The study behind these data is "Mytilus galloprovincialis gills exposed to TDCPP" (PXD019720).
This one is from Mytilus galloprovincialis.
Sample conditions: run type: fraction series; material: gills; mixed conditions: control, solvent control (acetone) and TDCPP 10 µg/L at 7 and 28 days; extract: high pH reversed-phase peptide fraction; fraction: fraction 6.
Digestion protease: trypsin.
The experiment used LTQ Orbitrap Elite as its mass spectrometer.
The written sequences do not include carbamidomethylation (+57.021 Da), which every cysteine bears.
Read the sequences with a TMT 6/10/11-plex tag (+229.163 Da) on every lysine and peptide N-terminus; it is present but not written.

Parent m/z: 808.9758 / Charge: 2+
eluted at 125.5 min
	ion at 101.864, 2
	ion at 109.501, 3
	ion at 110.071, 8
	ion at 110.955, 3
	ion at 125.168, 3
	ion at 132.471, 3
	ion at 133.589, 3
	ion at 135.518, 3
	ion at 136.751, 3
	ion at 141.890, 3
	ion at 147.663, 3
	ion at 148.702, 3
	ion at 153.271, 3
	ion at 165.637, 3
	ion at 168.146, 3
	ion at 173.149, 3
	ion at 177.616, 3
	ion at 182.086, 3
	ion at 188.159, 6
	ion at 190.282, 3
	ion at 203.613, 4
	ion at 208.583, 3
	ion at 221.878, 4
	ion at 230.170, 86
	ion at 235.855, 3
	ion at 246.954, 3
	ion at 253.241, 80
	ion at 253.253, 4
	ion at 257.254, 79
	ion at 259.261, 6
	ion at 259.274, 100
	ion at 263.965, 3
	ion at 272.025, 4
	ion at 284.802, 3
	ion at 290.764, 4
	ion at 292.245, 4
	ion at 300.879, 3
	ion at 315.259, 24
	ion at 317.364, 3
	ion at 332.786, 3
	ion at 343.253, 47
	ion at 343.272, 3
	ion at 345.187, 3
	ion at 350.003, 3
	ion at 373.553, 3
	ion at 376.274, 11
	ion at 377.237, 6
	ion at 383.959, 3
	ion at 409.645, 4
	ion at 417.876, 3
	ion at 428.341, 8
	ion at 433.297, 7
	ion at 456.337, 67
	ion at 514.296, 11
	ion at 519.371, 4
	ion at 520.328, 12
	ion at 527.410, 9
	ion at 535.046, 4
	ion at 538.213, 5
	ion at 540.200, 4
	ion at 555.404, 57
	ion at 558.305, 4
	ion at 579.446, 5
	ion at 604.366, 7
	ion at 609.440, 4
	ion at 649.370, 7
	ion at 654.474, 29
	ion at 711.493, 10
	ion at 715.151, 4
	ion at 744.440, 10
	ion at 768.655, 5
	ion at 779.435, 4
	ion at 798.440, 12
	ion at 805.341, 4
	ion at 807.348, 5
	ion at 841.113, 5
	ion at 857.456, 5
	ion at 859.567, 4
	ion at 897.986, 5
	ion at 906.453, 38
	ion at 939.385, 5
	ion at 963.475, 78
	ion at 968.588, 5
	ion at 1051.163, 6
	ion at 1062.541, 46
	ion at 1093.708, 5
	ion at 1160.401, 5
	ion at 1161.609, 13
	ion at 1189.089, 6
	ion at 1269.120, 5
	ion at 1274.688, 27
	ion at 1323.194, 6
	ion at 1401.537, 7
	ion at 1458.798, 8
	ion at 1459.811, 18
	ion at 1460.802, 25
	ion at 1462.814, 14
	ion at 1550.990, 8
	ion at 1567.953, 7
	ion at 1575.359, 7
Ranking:
#1 ILVVGPCESGK (confidence 99%)
Modifications: only the fixed ones; Formula: C66[13C]8H127N15[15N]2O20S; Mass error: -0.2 ppm; Bonds covered: 9 of 10; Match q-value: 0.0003; Protein: Intraflagellar transport protein 22 homolog (MGAL_10B054793, A0A8B6GVU7); Stretches of unproven order: P6-C7
Ion assignments: cleaved tag 230.170, a1 315.259, b1 343.253, y1 376.274, a2 428.341, y2 433.297, b2 456.337, y3 520.328, a3 527.410, b3 555.404, y4 649.370, b4 654.474, b5 711.493, y6 906.453, y7 963.475, y8 1062.541, y9 1161.609, y10 1274.688